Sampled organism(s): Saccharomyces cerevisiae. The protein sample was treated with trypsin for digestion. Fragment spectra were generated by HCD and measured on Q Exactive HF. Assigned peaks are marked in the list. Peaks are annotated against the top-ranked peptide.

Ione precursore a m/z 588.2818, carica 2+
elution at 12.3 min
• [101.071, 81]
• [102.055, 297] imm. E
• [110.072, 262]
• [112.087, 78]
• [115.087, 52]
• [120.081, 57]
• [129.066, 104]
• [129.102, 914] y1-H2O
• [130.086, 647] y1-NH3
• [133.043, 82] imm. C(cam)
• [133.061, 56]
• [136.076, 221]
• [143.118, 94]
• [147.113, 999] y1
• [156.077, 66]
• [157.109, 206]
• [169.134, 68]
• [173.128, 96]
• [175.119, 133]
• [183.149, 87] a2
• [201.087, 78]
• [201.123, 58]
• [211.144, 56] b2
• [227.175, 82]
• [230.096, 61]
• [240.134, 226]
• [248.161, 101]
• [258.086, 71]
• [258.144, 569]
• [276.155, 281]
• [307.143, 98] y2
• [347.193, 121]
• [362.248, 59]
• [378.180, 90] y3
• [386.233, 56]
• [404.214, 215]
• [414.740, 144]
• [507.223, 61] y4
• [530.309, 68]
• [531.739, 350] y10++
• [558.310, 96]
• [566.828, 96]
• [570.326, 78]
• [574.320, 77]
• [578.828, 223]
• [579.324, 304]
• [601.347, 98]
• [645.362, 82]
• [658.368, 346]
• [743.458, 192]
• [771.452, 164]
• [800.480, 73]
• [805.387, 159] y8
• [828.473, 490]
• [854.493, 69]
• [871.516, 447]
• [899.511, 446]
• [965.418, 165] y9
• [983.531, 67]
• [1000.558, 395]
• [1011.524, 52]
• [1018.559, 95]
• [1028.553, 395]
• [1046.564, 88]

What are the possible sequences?
1. LPC[Carbamidomethyl]GGAIEAC[Carbamidomethyl]K	0.99

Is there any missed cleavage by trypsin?
No site was missed.